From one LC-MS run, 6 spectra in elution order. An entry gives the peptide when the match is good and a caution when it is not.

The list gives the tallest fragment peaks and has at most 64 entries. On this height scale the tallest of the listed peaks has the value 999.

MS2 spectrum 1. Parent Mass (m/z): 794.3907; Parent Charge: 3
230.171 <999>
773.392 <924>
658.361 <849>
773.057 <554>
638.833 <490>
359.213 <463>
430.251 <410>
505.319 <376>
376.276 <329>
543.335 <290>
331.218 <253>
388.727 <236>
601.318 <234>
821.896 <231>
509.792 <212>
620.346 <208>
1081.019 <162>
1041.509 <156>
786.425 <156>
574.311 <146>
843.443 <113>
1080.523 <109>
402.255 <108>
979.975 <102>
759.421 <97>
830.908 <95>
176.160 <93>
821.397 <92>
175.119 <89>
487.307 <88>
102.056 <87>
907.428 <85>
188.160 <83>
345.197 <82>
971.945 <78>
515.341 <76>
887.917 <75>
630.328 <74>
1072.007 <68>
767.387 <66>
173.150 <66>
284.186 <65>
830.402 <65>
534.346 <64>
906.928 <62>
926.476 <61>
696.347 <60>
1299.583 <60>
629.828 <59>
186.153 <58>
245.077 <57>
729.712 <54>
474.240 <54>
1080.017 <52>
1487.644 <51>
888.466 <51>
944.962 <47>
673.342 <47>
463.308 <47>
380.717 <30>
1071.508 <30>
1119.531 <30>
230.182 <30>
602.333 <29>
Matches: {"[+229.1629]-EAIN[+0.9840]QGM[+15.9949]DEELERDEK[+229.1629]": 0.99}
Fragment ions:
230.171 <999> "tag ion"
773.392 <924> "p-CH4SO+++ M+1"
658.361 <849> "b(4)"
773.057 <554> "p-CH4SO+++"
638.833 <490> "y(8)++"
359.213 <463> "b(1)"
430.251 <410> "b(2)"
505.319 <376> "y(2)"
376.276 <329> "y(1)"
543.335 <290> "b(3)"
331.218 <253> "a(1)"
388.727 <236> "y(4)++"
601.318 <234> "none"
821.896 <231> "none"
509.792 <212> "y(6)++"
620.346 <208> "y(3)"
1081.019 <162> "none"
1041.509 <156> "b(8)-CH4SO"
786.425 <156> "b(5)"
574.311 <146> "y(7)++"
843.443 <113> "b(6)"
1080.523 <109> "none"
402.255 <108> "a(2)"
979.975 <102> "none"
759.421 <97> "y(4)-NH3"
830.908 <95> "none"
176.160 <93> "none"
821.397 <92> "none"
175.119 <89> "none"
487.307 <88> "y(2)-H2O"
102.056 <87> "imm. E"
907.428 <85> "none"
188.160 <83> "none"
345.197 <82> "none"
971.945 <78> "none"
515.341 <76> "a(3)"
887.917 <75> "none"
630.328 <74> "y(8)-H2O++ M+1"
1072.007 <68> "none"
767.387 <66> "none"
173.150 <66> "none"
284.186 <65> "none"
830.402 <65> "none"
534.346 <64> "none"
906.928 <62> "none"
926.476 <61> "b(7)-CH4SO"
696.347 <60> "y(9)++"
1299.583 <60> "none"
629.828 <59> "y(8)-H2O++"
186.153 <58> "none"
245.077 <57> "int(DE)"
729.712 <54> "none"
474.240 <54> "none"
1080.017 <52> "none"
1487.644 <51> "none"
888.466 <51> "y(5)-NH3"
944.962 <47> "none"
673.342 <47> "none"
463.308 <47> "none"
380.717 <30> "none"
1071.508 <30> "none"
1119.531 <30> "none"
230.182 <30> "none"
602.333 <29> "y(3)-H2O"

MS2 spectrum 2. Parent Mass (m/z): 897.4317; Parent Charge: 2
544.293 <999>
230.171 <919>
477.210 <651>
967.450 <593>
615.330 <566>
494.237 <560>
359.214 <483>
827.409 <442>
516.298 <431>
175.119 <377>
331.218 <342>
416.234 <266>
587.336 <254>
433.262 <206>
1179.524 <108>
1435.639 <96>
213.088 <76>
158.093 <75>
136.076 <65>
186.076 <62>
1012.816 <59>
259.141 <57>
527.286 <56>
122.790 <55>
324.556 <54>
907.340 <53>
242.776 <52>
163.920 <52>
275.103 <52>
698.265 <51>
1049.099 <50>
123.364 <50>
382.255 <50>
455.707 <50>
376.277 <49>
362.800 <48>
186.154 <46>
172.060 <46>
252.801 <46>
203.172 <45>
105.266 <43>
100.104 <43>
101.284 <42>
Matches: {"[+229.1629]-EGQAPDLGTSDW[+31.9898]TR": 0.90}
Fragment ions:
544.293 <999> "b(3)"
230.171 <919> "tag ion"
477.210 <651> "y(3)-NH3"
967.450 <593> "y(8)"
615.330 <566> "b(4)"
494.237 <560> "y(3)"
359.214 <483> "b(1)"
827.409 <442> "b(6)"
516.298 <431> "a(3)"
175.119 <377> "y(1)"
331.218 <342> "a(1)"
416.234 <266> "b(2)"
587.336 <254> "a(4)"
433.262 <206> "none"
1179.524 <108> "y(10)"
1435.639 <96> "y(13)"
213.088 <76> "int(PD)"
158.093 <75> "y(1)-NH3"
136.076 <65> "none"
186.076 <62> "none"
1012.816 <59> "none"
259.141 <57> "y(2)-NH3"
527.286 <56> "none"
122.790 <55> "none"
324.556 <54> "none"
907.340 <53> "none"
242.776 <52> "none"
163.920 <52> "none"
275.103 <52> "none"
698.265 <51> "none"
1049.099 <50> "none"
123.364 <50> "none"
382.255 <50> "none"
455.707 <50> "none"
376.277 <49> "none"
362.800 <48> "none"
186.154 <46> "none"
172.060 <46> "none"
252.801 <46> "none"
203.172 <45> "none"
105.266 <43> "none"
100.104 <43> "none"
101.284 <42> "none"

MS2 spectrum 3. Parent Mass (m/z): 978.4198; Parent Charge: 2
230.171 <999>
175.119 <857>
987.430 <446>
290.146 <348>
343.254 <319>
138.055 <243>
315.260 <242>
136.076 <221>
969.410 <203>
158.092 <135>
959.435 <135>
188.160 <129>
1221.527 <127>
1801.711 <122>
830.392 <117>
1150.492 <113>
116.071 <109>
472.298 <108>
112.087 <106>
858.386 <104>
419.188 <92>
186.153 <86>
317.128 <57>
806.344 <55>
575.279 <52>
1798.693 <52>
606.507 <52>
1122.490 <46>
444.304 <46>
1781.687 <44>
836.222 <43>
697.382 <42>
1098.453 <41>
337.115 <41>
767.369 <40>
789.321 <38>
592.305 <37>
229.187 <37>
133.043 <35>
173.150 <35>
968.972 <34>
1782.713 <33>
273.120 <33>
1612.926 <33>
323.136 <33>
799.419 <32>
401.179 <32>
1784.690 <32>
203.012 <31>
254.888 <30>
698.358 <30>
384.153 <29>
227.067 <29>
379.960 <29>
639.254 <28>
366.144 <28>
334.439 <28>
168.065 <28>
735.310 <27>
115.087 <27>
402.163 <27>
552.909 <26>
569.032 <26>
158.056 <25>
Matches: {"[+229.1629]-LED[-18.0106]EC[+57.0215]EYAC[+57.0215]GVEDR": 0.75, "[+229.1629]-LEDE[-18.0106]C[+57.0215]EYAC[+57.0215]GVEDR": 0.10}
Fragment ions, assuming the first:
230.171 <999> "tag ion"
175.119 <857> "y(1)"
987.430 <446> "b(6)"
290.146 <348> "y(2)"
343.254 <319> "b(1)"
138.055 <243> "none"
315.260 <242> "a(1)"
136.076 <221> "imm. Y"
969.410 <203> "y(8)"
158.092 <135> "y(1)-NH3"
959.435 <135> "a(6)"
188.160 <129> "none"
1221.527 <127> "b(8)"
1801.711 <122> "none"
830.392 <117> "a(5)"
1150.492 <113> "b(7)"
116.071 <109> "none"
472.298 <108> "b(2)"
112.087 <106> "imm. R-NH3"
858.386 <104> "b(5)"
419.188 <92> "y(3)"
186.153 <86> "none"
317.128 <57> "int(C[+57.0215]GV)"
806.344 <55> "y(7)"
575.279 <52> "y(5)"
1798.693 <52> "none"
606.507 <52> "none"
1122.490 <46> "none"
444.304 <46> "a(2)"
1781.687 <44> "none"
836.222 <43> "none"
697.382 <42> "none"
1098.453 <41> "y(9)"
337.115 <41> "none"
767.369 <40> "none"
789.321 <38> "y(7)-NH3"
592.305 <37> "none"
229.187 <37> "none"
133.043 <35> "imm. C(cam)"
173.150 <35> "none"
968.972 <34> "none"
1782.713 <33> "none"
273.120 <33> "y(2)-NH3"
1612.926 <33> "none"
323.136 <33> "none"
799.419 <32> "none"
401.179 <32> "y(3)-H2O"
1784.690 <32> "none"
203.012 <31> "none"
254.888 <30> "none"
698.358 <30> "b(4)"
384.153 <29> "none"
227.067 <29> "int(ED[-18.0106])"
379.960 <29> "none"
639.254 <28> "none"
366.144 <28> "none"
334.439 <28> "none"
168.065 <28> "none"
735.310 <27> "y(6)"
115.087 <27> "none"
402.163 <27> "y(3)-NH3"
552.909 <26> "none"
569.032 <26> "none"
158.056 <25> "none"

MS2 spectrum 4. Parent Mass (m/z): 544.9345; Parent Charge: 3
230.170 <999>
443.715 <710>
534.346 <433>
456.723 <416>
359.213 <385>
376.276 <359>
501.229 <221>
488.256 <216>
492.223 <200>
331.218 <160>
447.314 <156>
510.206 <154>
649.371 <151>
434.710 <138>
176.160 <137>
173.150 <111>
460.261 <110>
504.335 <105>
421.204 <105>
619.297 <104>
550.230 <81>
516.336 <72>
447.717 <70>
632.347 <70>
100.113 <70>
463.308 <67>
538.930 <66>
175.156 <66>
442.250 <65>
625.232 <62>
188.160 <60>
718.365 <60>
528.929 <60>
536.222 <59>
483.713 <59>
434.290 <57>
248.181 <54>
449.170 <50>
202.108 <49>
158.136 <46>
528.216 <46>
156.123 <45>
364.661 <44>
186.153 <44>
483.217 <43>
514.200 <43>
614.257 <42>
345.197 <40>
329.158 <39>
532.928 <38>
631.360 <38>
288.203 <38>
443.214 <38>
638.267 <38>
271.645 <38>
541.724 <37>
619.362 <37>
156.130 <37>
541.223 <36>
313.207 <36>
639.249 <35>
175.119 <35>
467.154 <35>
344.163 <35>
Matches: {"[+229.1629]-EEMVLDDSAK[+229.1629] with a calcium ion in place of two protons (+37.947 Da); the site is not settled": 0.90}
Fragment ions:
230.170 <999> "tag ion"
443.715 <710> "none"
534.346 <433> "y(3)"
456.723 <416> "none"
359.213 <385> "b(1)"
376.276 <359> "y(1)"
501.229 <221> "none"
488.256 <216> "b(2)"
492.223 <200> "none"
331.218 <160> "a(1)"
447.314 <156> "y(2)"
510.206 <154> "none"
649.371 <151> "none"
434.710 <138> "none"
176.160 <137> "none"
173.150 <111> "none"
460.261 <110> "a(2)"
504.335 <105> "none"
421.204 <105> "none"
619.297 <104> "b(3)"
550.230 <81> "none"
516.336 <72> "y(3)-H2O"
447.717 <70> "none"
632.347 <70> "none"
100.113 <70> "none"
463.308 <67> "none"
538.930 <66> "p-H2O+++"
175.156 <66> "none"
442.250 <65> "none"
625.232 <62> "none"
188.160 <60> "none"
718.365 <60> "b(4)"
528.929 <60> "none"
536.222 <59> "none"
483.713 <59> "none"
434.290 <57> "none"
248.181 <54> "none"
449.170 <50> "none"
202.108 <49> "none"
158.136 <46> "none"
528.216 <46> "none"
156.123 <45> "none"
364.661 <44> "none"
186.153 <44> "none"
483.217 <43> "none"
514.200 <43> "none"
614.257 <42> "none"
345.197 <40> "none"
329.158 <39> "none"
532.928 <38> "none"
631.360 <38> "none"
288.203 <38> "none"
443.214 <38> "none"
638.267 <38> "none"
271.645 <38> "none"
541.724 <37> "none"
619.362 <37> "none"
156.130 <37> "none"
541.223 <36> "none"
313.207 <36> "none"
639.249 <35> "none"
175.119 <35> "none"
467.154 <35> "none"
344.163 <35> "y(4)++"

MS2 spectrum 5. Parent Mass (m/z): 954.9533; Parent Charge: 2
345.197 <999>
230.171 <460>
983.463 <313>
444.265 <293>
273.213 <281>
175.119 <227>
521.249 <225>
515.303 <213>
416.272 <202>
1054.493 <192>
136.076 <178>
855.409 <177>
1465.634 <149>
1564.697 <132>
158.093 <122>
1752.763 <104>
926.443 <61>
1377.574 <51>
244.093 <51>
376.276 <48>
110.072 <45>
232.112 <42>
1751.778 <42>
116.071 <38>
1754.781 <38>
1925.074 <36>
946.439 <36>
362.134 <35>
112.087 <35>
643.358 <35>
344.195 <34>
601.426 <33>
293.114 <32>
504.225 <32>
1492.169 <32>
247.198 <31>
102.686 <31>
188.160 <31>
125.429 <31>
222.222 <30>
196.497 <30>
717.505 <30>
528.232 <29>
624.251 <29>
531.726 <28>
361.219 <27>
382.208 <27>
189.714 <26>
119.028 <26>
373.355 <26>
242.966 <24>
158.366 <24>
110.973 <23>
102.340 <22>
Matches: {"[+229.1629]-DVAQDD[-18.0106]AGLYEC[+57.0215]VSR": 0.45, "[+229.1629]-DVAQD[-18.0106]DAGLYEC[+57.0215]VSR": 0.45}
Fragment ions, assuming the first:
345.197 <999> "b(1)"
230.171 <460> "tag ion"
983.463 <313> "b(8)"
444.265 <293> "b(2)"
273.213 <281> "none"
175.119 <227> "y(1)"
521.249 <225> "y(4)"
515.303 <213> "b(3)"
416.272 <202> "a(2)"
1054.493 <192> "y(9)"
136.076 <178> "imm. Y"
855.409 <177> "b(6)"
1465.634 <149> "y(13)"
1564.697 <132> "y(14)"
158.093 <122> "y(1)-NH3"
1752.763 <104> "none"
926.443 <61> "b(7)"
1377.574 <51> "y(12)-NH3"
244.093 <51> "int(QD)"
376.276 <48> "none"
110.072 <45> "none"
232.112 <42> "none"
1751.778 <42> "none"
116.071 <38> "none"
1754.781 <38> "none"
1925.074 <36> "none"
946.439 <36> "p-NH3++"
362.134 <35> "none"
112.087 <35> "imm. R-NH3"
643.358 <35> "b(4)"
344.195 <34> "y(3)-NH3"
601.426 <33> "none"
293.114 <32> "int(YE)"
504.225 <32> "y(4)-NH3"
1492.169 <32> "none"
247.198 <31> "none"
102.686 <31> "none"
188.160 <31> "none"
125.429 <31> "none"
222.222 <30> "none"
196.497 <30> "none"
717.505 <30> "none"
528.232 <29> "none"
624.251 <29> "none"
531.726 <28> "none"
361.219 <27> "y(3)"
382.208 <27> "none"
189.714 <26> "none"
119.028 <26> "none"
373.355 <26> "none"
242.966 <24> "none"
158.366 <24> "none"
110.973 <23> "none"
102.340 <22> "none"

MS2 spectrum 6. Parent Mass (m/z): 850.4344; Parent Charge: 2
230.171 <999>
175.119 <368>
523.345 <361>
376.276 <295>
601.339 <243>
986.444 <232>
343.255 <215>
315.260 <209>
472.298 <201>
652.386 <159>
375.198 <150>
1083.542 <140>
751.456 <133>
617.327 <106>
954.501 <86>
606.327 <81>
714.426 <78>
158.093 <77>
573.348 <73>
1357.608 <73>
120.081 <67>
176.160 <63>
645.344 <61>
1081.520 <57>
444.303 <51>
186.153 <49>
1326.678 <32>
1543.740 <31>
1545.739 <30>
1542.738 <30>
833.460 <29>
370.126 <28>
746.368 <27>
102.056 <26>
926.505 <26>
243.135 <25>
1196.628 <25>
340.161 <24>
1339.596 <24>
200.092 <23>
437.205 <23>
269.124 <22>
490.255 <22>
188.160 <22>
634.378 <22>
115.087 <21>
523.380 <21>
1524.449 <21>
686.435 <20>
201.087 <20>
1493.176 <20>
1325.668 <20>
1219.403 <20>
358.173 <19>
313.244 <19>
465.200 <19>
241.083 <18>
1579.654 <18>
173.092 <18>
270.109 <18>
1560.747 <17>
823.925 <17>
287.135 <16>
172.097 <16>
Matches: {"[+229.1629]-IEELE[-18.0106]EEIEAER": 0.30, "[+229.1629]-IEELE[-18.0106]EELEAER": 0.30, "[+229.1629]-IEELEE[-18.0106]EIEAER": 0.30}
Fragment ions, assuming the first:
230.171 <999> "tag ion"
175.119 <368> "y(1)"
523.345 <361> "none"
376.276 <295> "none"
601.339 <243> "b(3)"
986.444 <232> "y(8)"
343.255 <215> "b(1)"
315.260 <209> "a(1)"
472.298 <201> "b(2)"
652.386 <159> "none"
375.198 <150> "y(3)"
1083.542 <140> "b(7)"
751.456 <133> "none"
617.327 <106> "y(5)"
954.501 <86> "b(6)"
606.327 <81> "none"
714.426 <78> "b(4)"
158.093 <77> "y(1)-NH3"
573.348 <73> "a(3)"
1357.608 <73> "y(11)"
120.081 <67> "none"
176.160 <63> "none"
645.344 <61> "none"
1081.520 <57> "y(9)-H2O"
444.303 <51> "a(2)"
186.153 <49> "none"
1326.678 <32> "b(9) M+1"
1543.740 <31> "none"
1545.739 <30> "none"
1542.738 <30> "none"
833.460 <29> "none"
370.126 <28> "int(E[-18.0106]EE)"
746.368 <27> "y(6)"
102.056 <26> "imm. E"
926.505 <26> "a(6)"
243.135 <25> "int(EL)"
1196.628 <25> "b(8)"
340.161 <24> "none"
1339.596 <24> "y(11)-H2O"
200.092 <23> "none"
437.205 <23> "none"
269.124 <22> "none"
490.255 <22> "none"
188.160 <22> "none"
634.378 <22> "none"
115.087 <21> "none"
523.380 <21> "none"
1524.449 <21> "none"
686.435 <20> "none"
201.087 <20> "int(EA)"
1493.176 <20> "none"
1325.668 <20> "b(9)"
1219.403 <20> "none"
358.173 <19> "y(3)-NH3"
313.244 <19> "none"
465.200 <19> "none"
241.083 <18> "int(E[-18.0106]E)"
1579.654 <18> "none"
173.092 <18> "int(EA-CO)"
270.109 <18> "none"
1560.747 <17> "none"
823.925 <17> "none"
287.135 <16> "y(2)-NH3"
172.097 <16> "none"

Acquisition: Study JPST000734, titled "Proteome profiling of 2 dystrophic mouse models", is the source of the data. Taxon: Mus musculus. Proteome profiling of tibialis anterior muscle from wild-type C57BL/6 mice and two dystrophin-deficient Duchenne muscular dystrophy models (mdx and mdx52) at three ages, with three mice per group. Each age was analysed as one TMT10 set containing all three genotypes, then fractionated by peptide isoelectric focusing. Sample conditions: strain: C57BL/6 background; material: tibialis anterior muscle; health: mixed: healthy and Duchenne muscular dystrophy models; time: 80 weeks of age; multiplexed genotypes: wild type, mdx, mdx52 (3 mice each); fraction: IEF fraction 10. Digested with trypsin. Spectra from Q Exactive, fragmentation method HCD.